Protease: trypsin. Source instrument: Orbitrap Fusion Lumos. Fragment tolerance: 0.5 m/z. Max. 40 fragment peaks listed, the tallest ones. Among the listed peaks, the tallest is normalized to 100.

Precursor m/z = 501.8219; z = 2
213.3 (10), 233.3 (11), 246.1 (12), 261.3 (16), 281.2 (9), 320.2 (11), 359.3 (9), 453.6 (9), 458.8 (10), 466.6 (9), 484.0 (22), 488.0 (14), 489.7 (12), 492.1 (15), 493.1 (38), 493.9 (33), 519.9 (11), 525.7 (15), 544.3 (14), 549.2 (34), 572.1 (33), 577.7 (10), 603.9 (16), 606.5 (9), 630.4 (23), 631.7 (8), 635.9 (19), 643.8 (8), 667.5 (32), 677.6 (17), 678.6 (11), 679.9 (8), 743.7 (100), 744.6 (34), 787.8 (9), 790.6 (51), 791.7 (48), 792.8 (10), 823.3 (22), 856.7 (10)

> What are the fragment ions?
b7: 743.7
y7: 790.6
precursor-H2O²⁺: 493.1
b7 iso1: 744.6
y6: 677.6
b5: 544.3
b8: 856.7
b2: 213.3
y5: 606.5

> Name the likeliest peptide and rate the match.
  VLLAFQAIK (0.99)

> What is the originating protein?
Uncharacterized protein (SELMODRAFT_94950, D8RJ94), residues 692 to 700 (shared; other genes: 1).

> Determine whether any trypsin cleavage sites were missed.
No, none.

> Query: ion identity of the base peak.
m/z 743.7 corresponds to b7, i.e. the first 7 residues (VLLAFQA), charge 1+.